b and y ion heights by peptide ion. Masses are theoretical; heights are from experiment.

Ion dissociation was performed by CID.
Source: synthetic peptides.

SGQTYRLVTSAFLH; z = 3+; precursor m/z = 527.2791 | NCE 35
```
156.077	1.0 y_1
273.119	3.0 b_3
287.653	1.0 y_5²⁺
338.177	17.0 y_6²⁺
347.169	2.0 b_6²⁺
374.167	4.0 b_4
387.711	2.0 y_7²⁺
403.711	12.0 b_7²⁺
416.229	11.0 y_3
444.253	31.0 y_8²⁺
453.246	78.0 b_8²⁺
487.266	13.0 y_4
503.769	25.0 b_9²⁺
547.285	5.0 b_10²⁺
574.298	34.0 y_5
582.804	7.0 b_11²⁺
603.835	10.0 y_10²⁺
654.359	27.0 y_11²⁺
656.338	2.0 b_12²⁺
675.346	100.0 y_6
693.331	3.0 b_6
712.880	1.0 b_13²⁺
718.388	5.0 y_12²⁺
746.899	2.0 y_13²⁺
774.414	4.0 y_7
806.416	10.0 b_7
887.499	2.0 y_8
905.484	9.0 b_8
```

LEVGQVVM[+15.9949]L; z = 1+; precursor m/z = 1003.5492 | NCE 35
```
342.202	11.0 b_3
378.206	14.0 y_3
399.224	5.0 b_4
477.274	14.0 y_4
527.282	20.0 b_5
605.333	11.0 y_5
626.351	100.0 b_6
662.354	30.0 y_6
725.419	96.0 b_7
761.423	92.0 y_7
872.455	93.0 b_8
890.465	5.0 y_8
```

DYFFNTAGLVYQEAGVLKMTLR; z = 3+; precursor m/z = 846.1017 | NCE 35
```
279.098	8.0 b_2
381.239	5.0 y_6²⁺
389.251	1.0 y_3
426.166	15.0 b_3
520.291	3.0 y_4
559.324	1.0 y_10²⁺
573.234	6.0 b_4
623.353	3.0 y_11²⁺
648.386	2.0 y_5
687.277	4.0 b_5
704.884	19.0 y_12²⁺
754.419	23.0 y_13²⁺
761.470	5.0 y_6
788.325	8.0 b_6
810.961	15.0 y_14²⁺
839.471	4.0 y_15²⁺
859.362	4.0 b_7
860.539	3.0 y_7
874.990	47.0 y_16²⁺
916.384	6.0 b_8
917.560	5.0 y_8
925.514	36.0 y_17²⁺
982.535	80.0 y_18²⁺
988.597	6.0 y_9
1009.007	1.0 b_18²⁺
1029.468	3.0 b_9
1056.070	100.0 y_19²⁺
1117.640	2.0 y_10
1125.051	1.0 b_20²⁺
1128.536	2.0 b_10
1129.604	62.0 y_20²⁺
1245.698	1.0 y_11
```

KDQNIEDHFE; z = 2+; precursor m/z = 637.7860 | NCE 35
```
244.129	8.0 b_2
295.129	25.0 y_2
372.188	2.0 b_3
432.188	23.0 y_3
452.196	3.0 y_7²⁺
486.231	2.0 b_4
490.725	87.0 b_8²⁺
516.225	2.0 y_8²⁺
547.215	24.0 y_4
564.259	100.0 b_9²⁺
573.739	22.0 y_9²⁺
599.315	15.0 b_5
676.257	26.0 y_5
728.357	16.0 b_6
789.341	11.0 y_6
843.384	38.0 b_7
903.384	10.0 y_7
980.443	56.0 b_8
1031.443	13.0 y_8
1127.512	2.0 b_9
1146.470	40.0 y_9
```

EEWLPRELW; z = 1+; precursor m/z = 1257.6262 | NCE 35
```
445.172	2.0 b_3
558.256	1.0 b_4
700.378	17.0 y_5
811.410	9.0 b_6
813.462	8.0 y_6
940.452	11.0 b_7
999.541	100.0 y_7
1053.536	19.0 b_8
1128.584	37.0 y_8
```

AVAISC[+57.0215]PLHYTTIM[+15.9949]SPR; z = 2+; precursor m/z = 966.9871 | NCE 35
```
359.204	4.5 y_3
442.266	9.1 b_5
506.239	4.5 y_4
602.297	4.5 b_6
666.342	9.1 y_11²⁺
714.371	9.1 b_13²⁺
720.371	9.1 y_6
746.358	18.2 y_12²⁺
789.874	31.8 y_13²⁺
812.433	4.5 b_8
821.419	31.8 y_7
831.405	18.2 b_15²⁺
846.416	27.3 y_14²⁺
881.934	40.9 y_15²⁺
931.469	9.1 y_16²⁺
949.492	100.0 b_9
984.482	40.9 y_8
1112.556	18.2 b_10
1121.541	36.4 y_9
1213.603	9.1 b_11
1234.625	4.5 y_10
1314.651	4.5 b_12
1331.678	77.3 y_11
1427.735	18.2 b_13
1491.708	13.6 y_12
1578.740	22.7 y_13
```

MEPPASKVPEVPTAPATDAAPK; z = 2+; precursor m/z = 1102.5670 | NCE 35
```
386.240	2.0 y_4
613.265	2.0 b_6
741.360	4.0 b_7
770.404	7.0 y_8
796.438	2.0 y_16²⁺
839.954	4.0 y_17²⁺
840.428	35.0 b_8
841.441	3.0 y_9
923.999	3.0 y_19²⁺
972.525	100.0 y_20²⁺
980.988	5.0 b_20²⁺
1039.542	27.0 y_11
1066.524	4.0 b_10
1138.610	5.0 y_12
1165.592	15.0 b_11
1364.706	82.0 y_14
1434.730	6.0 b_14
1463.774	17.0 y_15
1591.869	2.0 y_16
1678.901	2.0 y_17
1818.894	5.0 b_18
1960.969	5.0 b_20
```

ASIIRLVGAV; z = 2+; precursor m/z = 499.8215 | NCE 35
```
159.076	2.0 b_2
189.123	6.0 y_2
246.145	25.0 y_3
272.160	5.0 b_3
327.719	2.0 b_6²⁺
345.213	9.0 y_4
364.245	2.0 y_7²⁺
377.253	3.0 b_7²⁺
385.245	10.0 b_4
405.763	6.0 b_8²⁺
420.787	21.0 y_8²⁺
441.282	45.0 b_9²⁺
458.297	8.0 y_5
464.303	7.0 y_9²⁺
541.346	9.0 b_5
614.398	23.0 y_6
654.430	15.0 b_6
727.482	25.0 y_7
753.498	100.0 b_7
810.520	18.0 b_8
840.567	8.0 y_8
881.557	25.0 b_9
```

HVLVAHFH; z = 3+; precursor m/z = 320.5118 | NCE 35
```
156.077	30.0 y_1
220.606	100.0 y_3²⁺
225.147	3.0 b_4²⁺
237.135	43.0 b_2
256.124	57.0 y_4²⁺
260.666	4.0 b_5²⁺
303.145	78.0 y_2
305.658	73.0 y_5²⁺
329.195	31.0 b_6²⁺
350.219	73.0 b_3
362.200	39.0 y_6²⁺
402.729	8.0 b_7²⁺
411.735	77.0 y_7²⁺
440.204	76.0 y_3
449.287	95.0 b_4
511.241	65.0 y_4
520.324	42.0 b_5
610.310	16.0 y_5
657.383	1.0 b_6
```